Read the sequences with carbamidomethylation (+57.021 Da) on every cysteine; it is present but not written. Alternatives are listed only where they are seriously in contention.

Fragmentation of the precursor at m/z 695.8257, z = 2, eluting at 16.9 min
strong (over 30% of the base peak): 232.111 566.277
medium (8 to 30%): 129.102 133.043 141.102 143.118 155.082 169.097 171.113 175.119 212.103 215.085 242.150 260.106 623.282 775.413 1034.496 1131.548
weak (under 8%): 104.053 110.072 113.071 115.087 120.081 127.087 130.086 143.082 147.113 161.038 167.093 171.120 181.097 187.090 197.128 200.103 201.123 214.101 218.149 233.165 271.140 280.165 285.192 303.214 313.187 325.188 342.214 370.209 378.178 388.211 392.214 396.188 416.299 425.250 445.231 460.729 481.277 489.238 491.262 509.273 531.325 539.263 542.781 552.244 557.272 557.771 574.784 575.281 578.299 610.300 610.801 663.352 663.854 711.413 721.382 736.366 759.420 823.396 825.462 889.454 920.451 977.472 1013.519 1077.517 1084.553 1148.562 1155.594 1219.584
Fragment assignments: 147.113 is y1 | 218.149 is y2 | 392.214 is y4 | 552.244 is y5 | 623.282 is y6 | 736.366 is y7 | 823.396 is y8 | 920.451 is y9 | 460.729 is y9++ | 977.472 is y10 | 489.238 is y10++ | 1034.496 is y11 | 1131.548 is y12 | 566.277 is y12++ | 260.106 is b2 | 129.102 is y1-H2O | 130.086 is y1-NH3 | 201.123 is y2-NH3 | 557.272 is y12-H2O++ | 133.043 is a1 | 232.111 is a2 | 127.087 is internal PG-CO | 155.082 is internal PG | 197.128 is internal VP | 212.103 is internal PGG | 396.188 is internal PGGPS | 509.273 is internal PGGPSI | 557.771 is y12-H2O++ iso1
Putative peptide: CVPGGPSIACSSAK [99%]
Mods: only the fixed ones; Formula: C56H95N17O20S2; Precursor error: -0.9 ppm; Share of listed intensity explained: 56%; Bonds covered: 11 of 13; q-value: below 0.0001; Protein match: asparagine synthase (glutamine-hydrolyzing) (asnB, B6EHL2); Organism: Aliivibrio salmonicida; Measured neutral mass: 1389.637 Da; Stretches of unproven order: C1-V2
Apparently also in the isolation window: AVAAGM[Oxidation]NPMDLKR/2 at m/z 695.35, with 171.113 is b2 | 175.119 is y1 | 242.150 is b3 | 303.214 is y2 | 313.187 is b4 | 370.209 is b5 | 416.299 is y3 | 531.325 is y4 | 759.420 is y6 | 1077.517 is y9 | 1148.562 is y10

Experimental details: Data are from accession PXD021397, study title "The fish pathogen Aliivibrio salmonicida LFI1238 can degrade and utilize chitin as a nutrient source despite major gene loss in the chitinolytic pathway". The biological source of the sample is Aliivibrio salmonicida LFI1238. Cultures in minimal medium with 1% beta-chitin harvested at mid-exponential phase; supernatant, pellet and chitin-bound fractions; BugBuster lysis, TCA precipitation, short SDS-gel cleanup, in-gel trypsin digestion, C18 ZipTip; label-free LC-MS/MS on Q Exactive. Conditions of this sample: strain: LFI1238; medium: minimal medium with 1% beta-chitin as sole carbon source; time: mid-exponential phase. The sample was digested using trypsin. Instrument: Q Exactive (fragmentation by HCD).